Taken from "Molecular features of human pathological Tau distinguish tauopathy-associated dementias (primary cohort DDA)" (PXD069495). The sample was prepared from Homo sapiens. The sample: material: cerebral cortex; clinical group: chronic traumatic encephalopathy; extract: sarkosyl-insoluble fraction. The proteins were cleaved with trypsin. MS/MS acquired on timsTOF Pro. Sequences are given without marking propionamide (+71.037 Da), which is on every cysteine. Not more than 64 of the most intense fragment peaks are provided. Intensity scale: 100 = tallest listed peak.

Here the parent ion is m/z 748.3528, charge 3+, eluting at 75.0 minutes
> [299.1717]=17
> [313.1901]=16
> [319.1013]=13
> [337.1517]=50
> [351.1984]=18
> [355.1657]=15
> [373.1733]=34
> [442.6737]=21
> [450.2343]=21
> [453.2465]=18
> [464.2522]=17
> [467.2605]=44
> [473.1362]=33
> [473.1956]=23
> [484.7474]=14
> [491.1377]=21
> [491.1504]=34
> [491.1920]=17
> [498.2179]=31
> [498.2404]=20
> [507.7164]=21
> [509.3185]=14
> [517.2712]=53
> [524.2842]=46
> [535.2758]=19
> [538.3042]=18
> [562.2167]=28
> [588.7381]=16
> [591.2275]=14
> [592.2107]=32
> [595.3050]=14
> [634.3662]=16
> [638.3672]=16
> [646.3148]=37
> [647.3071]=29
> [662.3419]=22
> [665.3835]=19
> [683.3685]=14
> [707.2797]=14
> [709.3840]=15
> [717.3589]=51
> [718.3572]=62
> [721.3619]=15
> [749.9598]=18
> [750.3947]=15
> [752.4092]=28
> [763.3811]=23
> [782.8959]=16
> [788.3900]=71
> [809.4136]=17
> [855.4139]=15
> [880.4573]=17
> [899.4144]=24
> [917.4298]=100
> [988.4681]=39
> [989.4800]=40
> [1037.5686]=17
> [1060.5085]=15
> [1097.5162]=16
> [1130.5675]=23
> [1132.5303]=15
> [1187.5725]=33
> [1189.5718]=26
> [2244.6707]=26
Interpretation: [Acetyl]-M[Oxidation]EDGVAGPQLGAAAEAAEAAEAR [high]
Monoisotopic mass: 2242.0172 Da
Error: +8.6 ppm
Explained intensity: 38%
Backbone bonds with an ion: 10 of 22
Protein: Calcipressin-1 (RCAN1, P53805)
Protein's organism: Homo sapiens
Peak assignments:
- y9+, 917.4298
- y8+, 788.3900
- y5+, 517.2712
- y7+, 717.3589
- internal PQLGA, 467.2605
- y10+ M+1, 989.4800
- y10+, 988.4681
- y6+, 646.3148
- b4+, 491.1504
- b4-H2O+, 473.1362
- y13+, 1187.5725
- y9-H2O+, 899.4144
- y16++, 763.3811
- internal QLG, 299.1717
- y17-H2O++, 782.8959
- b2+, 319.1013